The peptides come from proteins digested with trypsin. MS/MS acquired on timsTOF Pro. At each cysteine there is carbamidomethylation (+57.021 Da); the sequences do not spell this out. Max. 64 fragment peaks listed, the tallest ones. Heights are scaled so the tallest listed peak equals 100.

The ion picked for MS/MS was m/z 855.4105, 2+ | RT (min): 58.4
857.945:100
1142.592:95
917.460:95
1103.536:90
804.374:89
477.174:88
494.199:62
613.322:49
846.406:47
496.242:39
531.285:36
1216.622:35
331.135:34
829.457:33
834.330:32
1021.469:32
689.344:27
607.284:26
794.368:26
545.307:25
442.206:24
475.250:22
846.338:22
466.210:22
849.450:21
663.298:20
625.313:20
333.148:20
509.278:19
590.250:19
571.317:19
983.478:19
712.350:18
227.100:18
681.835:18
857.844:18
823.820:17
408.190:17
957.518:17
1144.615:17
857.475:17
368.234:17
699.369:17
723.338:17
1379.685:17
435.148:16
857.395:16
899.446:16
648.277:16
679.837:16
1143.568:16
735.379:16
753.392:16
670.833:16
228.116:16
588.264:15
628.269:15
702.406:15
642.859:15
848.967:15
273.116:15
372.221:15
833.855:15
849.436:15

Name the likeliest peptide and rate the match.
QAMYIWIDGTGEGLR (prob. 0.99)

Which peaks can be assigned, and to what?
b_3 = 331.135, internal-MYI = 408.190, a_4 = 466.210, b_4-NH3 = 477.174, b_4 = 494.199, y_5 = 531.285, b_5-NH3 = 590.250, b_5 = 607.284, y_12-NH3++ = 681.835, y_7 = 689.344, y_8 = 804.374, p-H2O++ = 846.406, y_9-H2O = 899.446, y_9 = 917.460, b_8 = 1021.469, y_10 = 1103.536, y_11 = 1216.622, y_12 = 1379.685

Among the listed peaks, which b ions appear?
b3, b4, b5 and b8.